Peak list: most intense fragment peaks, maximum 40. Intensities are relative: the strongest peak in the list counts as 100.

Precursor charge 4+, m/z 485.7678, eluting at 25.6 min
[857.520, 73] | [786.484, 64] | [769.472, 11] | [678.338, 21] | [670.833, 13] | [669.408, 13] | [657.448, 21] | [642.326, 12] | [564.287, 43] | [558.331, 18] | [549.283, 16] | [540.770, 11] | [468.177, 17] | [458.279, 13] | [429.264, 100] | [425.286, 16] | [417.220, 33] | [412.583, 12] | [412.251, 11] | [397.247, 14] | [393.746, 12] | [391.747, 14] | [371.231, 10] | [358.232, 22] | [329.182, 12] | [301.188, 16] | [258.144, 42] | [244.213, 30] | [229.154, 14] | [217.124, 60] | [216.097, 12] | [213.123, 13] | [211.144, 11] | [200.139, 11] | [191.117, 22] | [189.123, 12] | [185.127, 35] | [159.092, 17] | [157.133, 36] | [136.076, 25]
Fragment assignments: 564.287: y4, 417.220: y3, 191.117: a2, 678.338: y5, 558.331: b10(2+)
Sequences that fit:
1. FAKLQKKAAEFNFRNQ - 90%
Calculated monoisotopic mass: 1939.0428 Da
Mass error: -0.4 ppm
Intensity explained: 14%
Backbone bonds with an ion: 4 of 15
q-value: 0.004
From protein: Troponin I (HERILL_LOCUS13438, A0A7R8V3H8)
Location: 159-174
Measured neutral mass: 1939.042 Da
Order not shown by the fragments: F1-E10, R14-Q16

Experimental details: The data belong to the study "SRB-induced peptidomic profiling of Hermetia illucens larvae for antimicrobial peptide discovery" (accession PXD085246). Sample from Hermetia illucens. The sample: material: whole larvae; time: fifth-instar larvae, 24 h after challenge; treatment: untreated control; extract: 8 M urea lysate, ultrafiltration filtrate (peptides). Enzyme: none (no digestion step). Tandem mass spectra were obtained on Q Exactive HF-X by means of HCD fragmentation.